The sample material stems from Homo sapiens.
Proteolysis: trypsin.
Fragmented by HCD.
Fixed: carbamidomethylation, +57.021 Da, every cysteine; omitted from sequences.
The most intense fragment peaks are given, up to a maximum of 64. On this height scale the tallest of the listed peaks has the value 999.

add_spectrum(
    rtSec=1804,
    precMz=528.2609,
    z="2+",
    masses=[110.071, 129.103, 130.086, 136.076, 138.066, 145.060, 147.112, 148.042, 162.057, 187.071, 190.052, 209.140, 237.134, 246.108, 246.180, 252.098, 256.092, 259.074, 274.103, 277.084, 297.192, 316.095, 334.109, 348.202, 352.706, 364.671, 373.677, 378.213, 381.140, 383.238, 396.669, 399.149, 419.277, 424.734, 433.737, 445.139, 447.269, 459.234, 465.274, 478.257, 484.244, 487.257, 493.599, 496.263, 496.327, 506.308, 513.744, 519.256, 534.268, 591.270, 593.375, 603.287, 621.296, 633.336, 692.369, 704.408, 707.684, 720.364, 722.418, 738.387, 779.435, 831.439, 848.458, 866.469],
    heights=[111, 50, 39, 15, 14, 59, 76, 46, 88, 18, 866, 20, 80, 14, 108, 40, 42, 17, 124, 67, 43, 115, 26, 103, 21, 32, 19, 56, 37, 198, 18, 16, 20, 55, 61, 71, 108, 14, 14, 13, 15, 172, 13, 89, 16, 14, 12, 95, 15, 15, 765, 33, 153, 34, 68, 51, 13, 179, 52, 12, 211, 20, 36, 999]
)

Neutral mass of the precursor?
That works out to 1054.507 Da: (m/z − 1.00728) × 2.

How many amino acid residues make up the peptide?
Residue count: 9.

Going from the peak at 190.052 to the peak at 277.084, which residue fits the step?
gap=87.032; residue=serine (S); residue mass=87.032

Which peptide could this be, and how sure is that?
{"(+42.01)-M(+15.99)SGEPLHVK": "99%"}

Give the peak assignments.
imm(H) 110.071 | y1-H2O+ 129.103 | y1-NH3+ 130.086 | internal SG 145.060 | y1+ 147.112 | a1+ 162.057 | internal GE 187.071 | b1+ 190.052 | internal HV-CO 209.140 | internal HV 237.134 | y2+ 246.180 | internal SGE-H2O 256.092 | b2-H2O+ 259.074 | internal SGE 274.103 | b2+ 277.084 | y5++ 297.192 | b3-H2O+ 316.095 | b3+ 334.109 | internal PLH 348.202 | y6-H2O++ 352.706 | y3+ 383.238 | b7-H2O++ 396.669 | b4-CH4SO+ 399.149 | y8-H2O++ 424.734 | y8++ 433.737 | b4-H2O+ 445.139 | internal PLHV 447.269 | precursor-CH4SO++ 496.263 | y4+ 496.327 | precursor-H2O++ 519.256 | y5+ 593.375 | y6-H2O+ 704.408 | y6+ 722.418 | y7+ 779.435 | y8-H2O+ 848.458 | y8+ 866.469

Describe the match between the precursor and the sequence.
Calculation gives m/z 528.2631, hence an error of -4.2 ppm.